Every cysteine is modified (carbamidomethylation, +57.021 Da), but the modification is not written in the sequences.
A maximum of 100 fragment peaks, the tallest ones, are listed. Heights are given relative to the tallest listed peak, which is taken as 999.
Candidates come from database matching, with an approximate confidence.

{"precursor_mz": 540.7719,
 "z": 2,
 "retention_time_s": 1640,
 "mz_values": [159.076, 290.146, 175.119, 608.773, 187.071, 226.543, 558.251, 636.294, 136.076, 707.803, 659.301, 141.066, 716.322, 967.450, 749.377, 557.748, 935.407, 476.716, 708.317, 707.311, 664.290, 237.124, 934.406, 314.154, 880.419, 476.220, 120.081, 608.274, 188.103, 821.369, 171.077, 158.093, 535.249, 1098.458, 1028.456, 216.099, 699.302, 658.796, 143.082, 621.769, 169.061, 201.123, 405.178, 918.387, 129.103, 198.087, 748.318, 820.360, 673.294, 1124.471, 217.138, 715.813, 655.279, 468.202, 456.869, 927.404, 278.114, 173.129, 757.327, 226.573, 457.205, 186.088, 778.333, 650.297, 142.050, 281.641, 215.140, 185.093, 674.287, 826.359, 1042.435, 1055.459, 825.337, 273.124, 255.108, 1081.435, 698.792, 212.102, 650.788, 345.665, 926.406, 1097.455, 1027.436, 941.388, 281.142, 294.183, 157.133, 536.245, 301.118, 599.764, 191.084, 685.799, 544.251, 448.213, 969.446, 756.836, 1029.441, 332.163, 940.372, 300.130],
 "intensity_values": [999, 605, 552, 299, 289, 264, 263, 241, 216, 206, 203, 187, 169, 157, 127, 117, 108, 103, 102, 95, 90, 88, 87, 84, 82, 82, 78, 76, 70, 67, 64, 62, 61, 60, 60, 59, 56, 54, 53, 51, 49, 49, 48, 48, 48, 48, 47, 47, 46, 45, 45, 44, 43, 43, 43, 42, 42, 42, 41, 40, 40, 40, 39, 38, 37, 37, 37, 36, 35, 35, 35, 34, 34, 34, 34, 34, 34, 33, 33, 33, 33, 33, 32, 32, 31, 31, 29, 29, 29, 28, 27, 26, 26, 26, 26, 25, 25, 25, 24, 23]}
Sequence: ISMITSSGER, probability 0.99
Cleavages seen: 7 of 9 | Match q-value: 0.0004 | Protein match: 1,4-alpha-glucan-branching enzyme (FOMPIDRAFT_61895, S8F0M0) | Location: 124-133 | Precursor neutral mass: 1079.529 Da
Peaks accounted for: {"y1-NH3": 158.093, "a2": 173.129, "y1": 175.119, "b2": 201.123, "b3-H2O": 314.154, "b3": 332.163, "y4": 448.213, "y5": 535.249, "y6": 636.294, "y7": 749.377, "y8": 880.419, "y9": 967.450}

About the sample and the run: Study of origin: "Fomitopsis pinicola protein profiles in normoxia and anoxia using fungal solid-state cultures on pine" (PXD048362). The biological source of the sample is Fomitopsis pinicola. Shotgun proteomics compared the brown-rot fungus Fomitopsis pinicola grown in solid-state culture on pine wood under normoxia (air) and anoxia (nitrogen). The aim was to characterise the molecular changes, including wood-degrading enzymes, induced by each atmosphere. Proteins were cut into peptides with trypsin. Which instrument? Orbitrap Exploris 480.